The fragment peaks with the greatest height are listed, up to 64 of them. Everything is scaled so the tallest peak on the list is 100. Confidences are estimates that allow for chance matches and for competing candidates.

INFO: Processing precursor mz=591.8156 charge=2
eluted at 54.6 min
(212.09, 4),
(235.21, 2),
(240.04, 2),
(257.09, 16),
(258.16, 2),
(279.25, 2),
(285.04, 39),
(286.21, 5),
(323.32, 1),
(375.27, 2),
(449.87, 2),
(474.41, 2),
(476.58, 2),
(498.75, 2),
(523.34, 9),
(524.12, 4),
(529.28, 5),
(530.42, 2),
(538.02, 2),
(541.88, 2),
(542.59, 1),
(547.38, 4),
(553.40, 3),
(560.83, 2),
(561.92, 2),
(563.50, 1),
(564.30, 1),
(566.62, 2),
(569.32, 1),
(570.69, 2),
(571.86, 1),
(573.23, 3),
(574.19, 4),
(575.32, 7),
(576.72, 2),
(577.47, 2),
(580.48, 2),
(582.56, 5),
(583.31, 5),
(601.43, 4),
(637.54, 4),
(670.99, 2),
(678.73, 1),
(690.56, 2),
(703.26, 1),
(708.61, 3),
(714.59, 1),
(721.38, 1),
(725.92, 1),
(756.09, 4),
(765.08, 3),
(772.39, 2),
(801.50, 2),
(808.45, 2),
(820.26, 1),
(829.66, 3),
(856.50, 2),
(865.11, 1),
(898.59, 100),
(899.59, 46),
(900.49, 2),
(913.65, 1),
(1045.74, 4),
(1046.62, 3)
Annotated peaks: 257.09: a2 | 285.04: b2 | 523.34: y9^2+ | 582.56: b5 | 601.43: y5 | 898.59: y8 | 899.59: y8 isotope | 1045.74: y9 | 1046.62: y9 isotope
Peptide call: HFPSLPELSR
Estimated confidence: high, 99%
Elemental formula: C54H83N15O15; Theoretical neutral mass: 1181.6193 Da; Error: -2.2 ppm; Explained intensity: 64%; Bond coverage: 3 of 9; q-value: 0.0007; Protein match: Zinc finger protein 646 (ZNF646, O15015); Position in protein: 16-25; Organism: Homo sapiens; Measured neutral mass: 1181.617 Da; Stretches of unproven order: P3-L5, P6-R10

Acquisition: Species: Homo sapiens. Digestion enzyme: trypsin. Spectra from LTQ Orbitrap Velos, fragmentation method CID. Fragment m/z values are accurate only to about 0.5.